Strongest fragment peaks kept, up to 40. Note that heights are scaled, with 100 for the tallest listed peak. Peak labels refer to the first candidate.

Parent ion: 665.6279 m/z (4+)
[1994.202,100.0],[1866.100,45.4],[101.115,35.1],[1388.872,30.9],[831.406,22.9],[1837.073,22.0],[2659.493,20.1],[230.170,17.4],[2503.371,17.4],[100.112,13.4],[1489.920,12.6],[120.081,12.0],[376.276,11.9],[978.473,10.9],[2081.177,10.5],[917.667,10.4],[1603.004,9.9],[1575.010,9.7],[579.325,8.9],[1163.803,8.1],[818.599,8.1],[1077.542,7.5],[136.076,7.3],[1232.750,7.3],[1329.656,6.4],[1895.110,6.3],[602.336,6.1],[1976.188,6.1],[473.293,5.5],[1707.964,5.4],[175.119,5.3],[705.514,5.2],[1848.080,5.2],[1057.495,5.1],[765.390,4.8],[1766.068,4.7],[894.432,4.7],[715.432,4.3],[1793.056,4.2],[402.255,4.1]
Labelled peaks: {"y1+": 175.119, "y4+": 579.325, "y6+": 765.390, "y7+": 894.432, "y8+": 1057.495, "b6+": 1388.872, "b7+": 1489.920, "b8+": 1603.004, "b9+": 1766.068, "b10+": 1895.110, "b12+": 2081.177, "a8+": 1575.010, "precursor+": 2659.493, "int K[TMT6plex]ED": 602.336, "Imm-Y": 136.076, "whole tag": 230.170}
Proposed sequence: [TMT6plex]-LK[TMT6plex]SK[TMT6plex]EDTIYEADLQYR, highly likely, 90%
Mods: a TMT 6/10/11-plex tag on the N-terminus, a TMT 6/10/11-plex tag on K2 and a TMT 6/10/11-plex tag on K4
Chemical formula: C111[13C]12H198N25[15N]3O36
Calculated mass: 2658.4837 Da
Error: -0.5 ppm
Intensity explained: 30%
Cleavages seen: 7 of 15
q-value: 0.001
Taxon: Homo sapiens
Measured neutral mass: 2658.482 Da
Order taken from the database: L1-D6, A11-D12, L13-Y15

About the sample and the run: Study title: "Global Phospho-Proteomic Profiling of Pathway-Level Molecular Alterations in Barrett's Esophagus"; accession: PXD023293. This sample is of Homo sapiens origin. Conditions of this sample: material: esophageal biopsy; multiplexed: Barrett's esophagus, paired adjacent normal and non-Barrett's control biopsies. The enzyme used for digestion was trypsin. The instrument in this experiment was Q Exactive HF-X. Peaks come from MaxQuant's processed lists, in which most multiply charged fragments are given as 1+.